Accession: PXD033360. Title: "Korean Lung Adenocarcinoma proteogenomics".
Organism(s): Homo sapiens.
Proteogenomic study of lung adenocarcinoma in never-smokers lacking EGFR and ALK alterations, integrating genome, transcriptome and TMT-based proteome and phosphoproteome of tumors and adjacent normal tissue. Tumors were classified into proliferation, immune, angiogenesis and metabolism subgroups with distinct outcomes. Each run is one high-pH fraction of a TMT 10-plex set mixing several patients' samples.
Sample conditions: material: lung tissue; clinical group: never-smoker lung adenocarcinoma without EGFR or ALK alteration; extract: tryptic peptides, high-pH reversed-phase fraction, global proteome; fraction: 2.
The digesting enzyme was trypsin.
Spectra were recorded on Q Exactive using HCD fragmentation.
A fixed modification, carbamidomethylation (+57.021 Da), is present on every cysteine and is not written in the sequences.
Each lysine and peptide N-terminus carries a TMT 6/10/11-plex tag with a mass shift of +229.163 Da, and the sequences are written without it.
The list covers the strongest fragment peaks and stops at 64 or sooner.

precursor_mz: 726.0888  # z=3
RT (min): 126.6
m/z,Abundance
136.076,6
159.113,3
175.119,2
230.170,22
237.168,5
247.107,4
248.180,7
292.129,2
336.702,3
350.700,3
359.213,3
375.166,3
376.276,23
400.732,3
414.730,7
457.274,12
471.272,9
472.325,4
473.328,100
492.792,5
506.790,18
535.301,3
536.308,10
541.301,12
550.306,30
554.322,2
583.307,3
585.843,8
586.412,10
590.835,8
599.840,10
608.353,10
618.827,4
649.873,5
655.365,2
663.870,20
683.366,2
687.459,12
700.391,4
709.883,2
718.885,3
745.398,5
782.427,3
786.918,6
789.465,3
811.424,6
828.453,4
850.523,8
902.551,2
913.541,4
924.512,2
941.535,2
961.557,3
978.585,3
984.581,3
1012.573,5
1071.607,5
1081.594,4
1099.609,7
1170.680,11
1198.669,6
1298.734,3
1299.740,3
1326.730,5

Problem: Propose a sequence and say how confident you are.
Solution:
1) NRAEQLASVQYTLPK | near certain

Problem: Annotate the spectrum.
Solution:
- 473.328: y2
- 550.306: b8++
- 376.276: y1
- 230.170: tag ion
- 663.870: b10++
- 506.790: b7++
- 541.301: b8-H2O++
- 687.459: y4
- 1170.680: a9
- 599.840: b9++
- 586.412: y3
- 471.272: b6++
- 590.835: b9-H2O++
- 850.523: y5
- 1099.609: b8
- 414.730: b5++
- 136.076: imm Y
- 811.424: b5-NH3
- 786.918: b12-H2O++
- 1198.669: b9
- 237.168: y2++
- 745.398: b11++
- 1071.607: a8
- 1326.730: b10
- 1012.573: b7
- 1081.594: b8-H2O
- 828.453: b5
- 913.541: a6
- 700.391: b4
- 350.700: b4++
- 1299.740: a10 13C
- 961.557: y6-NH3
- 984.581: a7
- 1298.734: a10
- 978.585: y6
- 924.512: b6-NH3
- 941.535: b6
- 292.129: internal QY
- 554.322: b3-NH3
- 683.366: b4-NH3

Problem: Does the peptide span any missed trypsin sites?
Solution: Number missed: 1, directly after R2.